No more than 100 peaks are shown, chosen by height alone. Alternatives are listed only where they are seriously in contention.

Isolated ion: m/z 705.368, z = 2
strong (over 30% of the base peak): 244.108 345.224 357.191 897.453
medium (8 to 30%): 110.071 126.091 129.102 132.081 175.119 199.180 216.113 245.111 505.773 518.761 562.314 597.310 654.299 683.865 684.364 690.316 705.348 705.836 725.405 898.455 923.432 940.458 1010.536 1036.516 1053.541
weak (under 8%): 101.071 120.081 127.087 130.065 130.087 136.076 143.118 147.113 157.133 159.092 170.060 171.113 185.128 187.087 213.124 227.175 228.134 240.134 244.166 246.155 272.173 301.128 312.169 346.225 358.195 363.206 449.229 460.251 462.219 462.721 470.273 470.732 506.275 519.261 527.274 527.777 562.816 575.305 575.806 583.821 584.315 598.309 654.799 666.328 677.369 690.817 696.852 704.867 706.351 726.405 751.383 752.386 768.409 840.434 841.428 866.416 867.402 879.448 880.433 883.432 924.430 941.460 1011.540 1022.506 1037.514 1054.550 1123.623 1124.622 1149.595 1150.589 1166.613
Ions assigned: imm(H) = 110.071, int IG-CO = 143.118, imm(W) = 159.092, int IG = 171.113, y(1) = 175.119, int LI-CO = 199.180, a(2) = 216.113, int LI = 227.175, b(2) = 244.108, b(2) isotope = 245.111, y(3) = 345.224, y(3) isotope = 346.225, b(3) = 357.191, b(3) isotope = 358.195, y(4) = 460.251, y(8)-NH3++ = 462.219, y(8)-NH3++ isotope = 462.721, b(4) = 470.273, y(8)++ = 470.732, y(9)-NH3++ = 518.761, y(9)-NH3++ isotope = 519.261, y(9)++ = 527.274, y(9)++ isotope = 527.777, y(10)-NH3++ = 575.305, y(10)-NH3++ isotope = 575.806, y(10)++ = 583.821, y(5) = 597.310, y(5) isotope = 598.309, p-NH3++ = 696.852, y(6)-NH3 = 751.383, y(6)-NH3 isotope = 752.386, y(6) = 768.409, y(7)-NH3 = 866.416, y(7) = 883.432, y(8)-NH3 = 923.432, y(8)-NH3 isotope = 924.430, y(8) = 940.458, y(8) isotope = 941.460, y(9)-NH3 = 1036.516, y(9)-NH3 isotope = 1037.514, y(9) = 1053.541, y(9) isotope = 1054.550, y(10)-NH3 = 1149.595, y(10)-NH3 isotope = 1150.589
Best candidate: GWLIGDK[Carbamyl]HDGIR - 0.75
Observed mass: 1408.721 Da

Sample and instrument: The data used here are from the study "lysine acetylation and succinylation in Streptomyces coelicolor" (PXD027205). The sample comes from Streptomyces coelicolor. Sample conditions: strain: M145; material: mycelium cells; medium: TSB with 50 mM glucose; time: log phase, 2 days. The protein sample was treated with trypsin for digestion. Fragment spectra were generated by HCD and measured on Q Exactive HF-X.